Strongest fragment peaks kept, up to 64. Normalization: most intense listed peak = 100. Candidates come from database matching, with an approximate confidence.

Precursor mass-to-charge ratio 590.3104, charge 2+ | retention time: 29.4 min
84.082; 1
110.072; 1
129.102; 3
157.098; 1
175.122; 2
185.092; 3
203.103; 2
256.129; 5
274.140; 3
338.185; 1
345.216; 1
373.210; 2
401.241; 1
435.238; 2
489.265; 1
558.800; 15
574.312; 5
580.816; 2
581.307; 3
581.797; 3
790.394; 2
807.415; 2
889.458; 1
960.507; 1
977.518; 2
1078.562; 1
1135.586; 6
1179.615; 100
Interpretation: TTAVTDPRYR
Est. probability: 0.98
Alternatives: n/a
Share of listed intensity explained: 82% | Source protein: Angiomotin-like protein 2 (AMOTL2, Q9Y2J4) | Location: 223-232 | Neutral mass: 1178.606 Da
Assignments: 175.12 y1; 185.09 b2-H2O; 203.10 b2; 256.13 b3-H2O; 274.14 b3; 338.19 y2; 345.22 a4; 373.21 b4; 489.27 y8++; 574.31 y4-NH3; 581.31 precursor-H2O++; 581.80 precursor-NH3++; 790.39 y6-NH3; 807.42 y6; 889.46 y7-NH3; 960.51 y8-NH3; 977.52 y8; 1078.56 y9; 1179.62 precursor

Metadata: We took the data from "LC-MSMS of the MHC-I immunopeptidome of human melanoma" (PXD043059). This sample is of Homo sapiens origin. Experimental condition: extract: MHC class I immunoprecipitated peptides. The workflow contained no protease digestion step. MS instrument: orbitrap.